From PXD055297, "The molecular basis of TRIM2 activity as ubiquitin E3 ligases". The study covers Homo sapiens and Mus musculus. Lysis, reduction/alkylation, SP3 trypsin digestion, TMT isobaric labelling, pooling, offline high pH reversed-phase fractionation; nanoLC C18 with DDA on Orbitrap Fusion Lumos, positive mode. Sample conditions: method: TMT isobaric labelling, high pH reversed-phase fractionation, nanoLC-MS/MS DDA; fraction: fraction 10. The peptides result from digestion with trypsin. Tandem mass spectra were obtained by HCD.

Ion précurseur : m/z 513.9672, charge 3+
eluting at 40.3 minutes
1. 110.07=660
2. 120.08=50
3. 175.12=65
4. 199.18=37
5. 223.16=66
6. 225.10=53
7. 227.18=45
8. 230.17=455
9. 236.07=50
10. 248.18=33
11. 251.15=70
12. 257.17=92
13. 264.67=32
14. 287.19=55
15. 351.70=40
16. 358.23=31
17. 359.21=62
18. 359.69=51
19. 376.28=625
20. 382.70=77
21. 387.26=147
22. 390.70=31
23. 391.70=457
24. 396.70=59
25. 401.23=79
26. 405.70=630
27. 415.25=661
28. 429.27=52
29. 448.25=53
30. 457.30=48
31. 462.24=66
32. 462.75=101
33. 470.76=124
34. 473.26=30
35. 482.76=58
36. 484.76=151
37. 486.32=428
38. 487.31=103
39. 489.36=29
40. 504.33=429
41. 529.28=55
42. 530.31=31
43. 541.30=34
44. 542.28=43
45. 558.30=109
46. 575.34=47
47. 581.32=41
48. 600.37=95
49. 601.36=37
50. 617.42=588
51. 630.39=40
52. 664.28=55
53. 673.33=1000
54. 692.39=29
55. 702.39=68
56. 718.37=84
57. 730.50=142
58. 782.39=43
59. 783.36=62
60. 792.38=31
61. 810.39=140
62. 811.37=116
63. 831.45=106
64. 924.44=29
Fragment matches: [(376.28, "y1"), (504.33, "y2"), (617.42, "y3"), (730.50, "y4"), (359.21, "b1"), (558.30, "b3"), (673.33, "b4"), (810.39, "b5"), (405.70, "b5^2+"), (462.24, "b6^2+"), (486.32, "y2-H2O"), (487.31, "y2-NH3"), (792.38, "b5-H2O"), (396.70, "b5-H2O^2+"), (782.39, "a5"), (199.18, "internal LL-CO"), (223.16, "internal HL-CO"), (227.18, "internal LL"), (251.15, "internal HL"), (110.07, "immonium H"), (230.17, "whole tag")]
Suggested sequence: [TMT6plex]-EQADHLLQK[TMT6plex] (99%)
Mods: a TMT 6/10/11-plex tag on the N-terminus and a TMT 6/10/11-plex tag on K9
Elemental formula: C62[13C]8H116N16[15N]2O20
Error: -1.6 ppm
Organism: Mus musculus